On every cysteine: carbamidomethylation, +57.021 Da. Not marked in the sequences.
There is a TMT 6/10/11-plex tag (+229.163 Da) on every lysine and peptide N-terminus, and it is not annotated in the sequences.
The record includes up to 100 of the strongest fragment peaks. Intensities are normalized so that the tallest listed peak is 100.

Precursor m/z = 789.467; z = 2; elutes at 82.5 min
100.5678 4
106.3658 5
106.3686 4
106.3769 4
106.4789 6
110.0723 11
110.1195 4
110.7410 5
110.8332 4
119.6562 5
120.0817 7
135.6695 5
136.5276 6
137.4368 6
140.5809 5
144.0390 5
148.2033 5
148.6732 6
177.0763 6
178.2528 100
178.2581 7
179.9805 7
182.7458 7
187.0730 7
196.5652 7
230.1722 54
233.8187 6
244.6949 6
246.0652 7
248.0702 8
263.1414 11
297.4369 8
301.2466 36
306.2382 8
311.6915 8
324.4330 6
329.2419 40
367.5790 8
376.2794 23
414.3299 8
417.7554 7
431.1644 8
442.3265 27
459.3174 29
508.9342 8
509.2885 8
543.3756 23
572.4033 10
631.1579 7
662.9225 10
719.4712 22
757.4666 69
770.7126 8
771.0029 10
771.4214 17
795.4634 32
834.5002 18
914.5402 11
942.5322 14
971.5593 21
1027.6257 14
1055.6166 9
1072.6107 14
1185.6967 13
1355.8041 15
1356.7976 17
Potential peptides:
  VLTHDFIM(+15.99)K - 0.99
PTMs: oxidation on M8
Chemical formula: C67[13C]8H122N14[15N]2O18S
Calculated monoisotopic mass: 1576.9053 Da
Matched intensity: 55%
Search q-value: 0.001
Protein match: Stage 0 sporulation protein A homolog (Dhaf_4626, B8FXM6)
Taxon: Desulfitobacterium hafniense
Observed mass: 1576.919 Da
Stretches of unproven order: H4-D5
Fragment ions: 110.07 (Imm-H); 120.08 (Imm-F); 230.17 (tag ion); 301.25 (a1); 329.24 (b1); 376.28 (y1); 414.33 (a2); 442.33 (b2); 459.32 (y2-CH4SO); 543.38 (b3); 572.40 (y3-CH4SO); 719.47 (y4-CH4SO); 757.47 (precursor-CH4SO++); 795.46 (b5); 834.50 (y5-CH4SO); 914.54 (a6); 942.53 (b6); 971.56 (y6-CH4SO); 1027.63 (a7); 1055.62 (b7); 1072.61 (y7-CH4SO); 1185.70 (y8-CH4SO)

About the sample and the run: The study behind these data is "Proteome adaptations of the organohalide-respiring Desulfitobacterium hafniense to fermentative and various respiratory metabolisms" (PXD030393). The analysed material came from Desulfitobacterium hafniense DCB-2. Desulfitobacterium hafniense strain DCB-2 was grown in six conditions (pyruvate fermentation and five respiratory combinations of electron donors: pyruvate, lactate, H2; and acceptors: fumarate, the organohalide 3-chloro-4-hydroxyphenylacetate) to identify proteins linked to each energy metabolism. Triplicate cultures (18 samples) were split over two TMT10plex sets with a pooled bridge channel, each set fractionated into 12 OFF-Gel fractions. Conditions of this sample: strain: DCB-2; material: cells; extract: OFF-Gel peptide fraction; fraction: 09. Digestion enzyme: trypsin. Instrument and fragmentation method: Orbitrap Fusion Lumos, HCD.